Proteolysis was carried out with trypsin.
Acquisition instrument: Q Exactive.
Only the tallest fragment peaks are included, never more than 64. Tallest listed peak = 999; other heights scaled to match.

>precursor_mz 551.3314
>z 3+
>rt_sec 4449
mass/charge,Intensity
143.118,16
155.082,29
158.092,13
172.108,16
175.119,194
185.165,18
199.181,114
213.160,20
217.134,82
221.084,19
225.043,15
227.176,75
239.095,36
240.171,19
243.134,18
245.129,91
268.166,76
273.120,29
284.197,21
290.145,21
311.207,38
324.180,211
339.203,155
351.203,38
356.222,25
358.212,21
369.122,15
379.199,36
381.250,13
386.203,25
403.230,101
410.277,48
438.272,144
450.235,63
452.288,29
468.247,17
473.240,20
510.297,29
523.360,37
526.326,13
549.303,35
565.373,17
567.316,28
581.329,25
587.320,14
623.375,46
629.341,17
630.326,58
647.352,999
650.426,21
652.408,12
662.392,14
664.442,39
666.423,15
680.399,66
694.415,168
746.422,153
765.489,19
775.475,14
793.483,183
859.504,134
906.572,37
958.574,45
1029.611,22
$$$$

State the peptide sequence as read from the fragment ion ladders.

A neutral mass of 1650.972 Da follows from the precursor at m/z 551.3314 with charge 3+.

Start at 19.018 (water plus a proton) and follow the y series from the C-terminus:
y1 175.119: +156.101 = R
y2 290.145: +115.026 = D
y3 403.230: +113.085 = L/I
y5 647.352: +244.122 = a gap, perhaps F + P, or L/I + M
y6 746.422: +99.070 = V
y7 859.504: +113.082 = L/I
y8 958.574: +99.070 = V
y9 1029.611: +71.037 = A
Last y -> MH+ (whole peptide): 622.37 = an unresolved gap

Reading from the N-terminal end, the b series starts at a proton (1.007):
b2 227.176: +226.169 = a mass that would fit L/I + L/I
b3 356.222: +129.046 = E
b5 510.297: +154.075 = a gap, perhaps G + P
b6 623.375: +113.078 = L/I
b7 694.415: +71.040 = A
b8 793.483: +99.068 = V
b9 906.572: +113.089 = L/I

So far the sequence reads {226.169}E{154.075}LAVLV{244.122}LDR, with masses in place of the unread parts. L stands for leucine or isoleucine, which have the same mass.

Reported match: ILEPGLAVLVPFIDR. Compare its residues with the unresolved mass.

The gap of 226.169 is IL, calculated 226.168.
The gap of 154.075 is PG, calculated 154.074.
The gap of 244.122 is PF, calculated 244.121.
Calculated mass 1650.971 Da; observed 1650.972 Da.

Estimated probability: 0.99
Fragment annotation: y1 at 175.119; y2 at 290.145; y3 at 403.230; y5 at 647.352; y5^2 at 324.180; y6 at 746.422; y7 at 859.504; y8 at 958.574; y9 at 1029.611; b2 at 227.176; b3 at 356.222; b5 at 510.297; b6 at 623.375; b7 at 694.415; b8 at 793.483; b9 at 906.572; y1-NH3 at 158.092; y2-NH3 at 273.120; y3-NH3 at 386.203; y5-H2O at 629.341; y5-NH3 at 630.326; b8-H2O at 775.475; a2 at 199.181; a7 at 666.423; a8 at 765.489; internal PG at 155.082; internal VL-CO at 185.165; internal VL at 213.160; internal PF-CO at 217.134; internal LE at 243.134; internal PF at 245.129; internal PGL at 268.166; internal LAV at 284.197; internal PGLA at 339.203; internal PFI at 358.212; internal PGLAV at 438.272; internal PFID at 473.240